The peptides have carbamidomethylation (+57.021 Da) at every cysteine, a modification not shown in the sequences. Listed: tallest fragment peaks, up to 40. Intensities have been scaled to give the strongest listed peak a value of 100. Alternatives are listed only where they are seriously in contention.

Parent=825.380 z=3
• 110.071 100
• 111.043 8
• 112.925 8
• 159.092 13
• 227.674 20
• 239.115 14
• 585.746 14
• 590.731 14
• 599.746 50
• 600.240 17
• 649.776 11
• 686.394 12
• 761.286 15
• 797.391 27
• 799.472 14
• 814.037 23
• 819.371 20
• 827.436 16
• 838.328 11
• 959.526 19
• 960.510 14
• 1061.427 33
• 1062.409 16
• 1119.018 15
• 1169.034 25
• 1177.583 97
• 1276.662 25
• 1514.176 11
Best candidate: HTDEMFWNHVSMCILNGGGIR
Reliability: fairly confident
Could also be: none in contention
Calculated mass: 2473.1089 Da | Share of listed intensity explained: 70% | Backbone bonds with an ion: 9 of 20 | Taxon: Homo sapiens | Observed mass: 2473.118 Da
Peak labels: immonium H 110.071; immonium W 159.092; b(2) 239.115; b(9)-H2O^2 590.731; b(9)^2 599.746; y(7) 686.394; b(6) 761.286; y(8) 799.472; precursor-H2O^3 819.371; b(13)^2 838.328; y(9) 959.526; b(8) 1061.427; y(20)^2 1169.034; y(11) 1177.583; y(12) 1276.662

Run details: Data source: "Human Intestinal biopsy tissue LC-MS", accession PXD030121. The sample is from Homo sapiens. The sample: material: colon biopsy tissue; clinical group: severe ulcerative colitis; treatment: none (no infliximab history). The protein sample was treated with trypsin for digestion. Instrument: Orbitrap Exploris 480, HCD.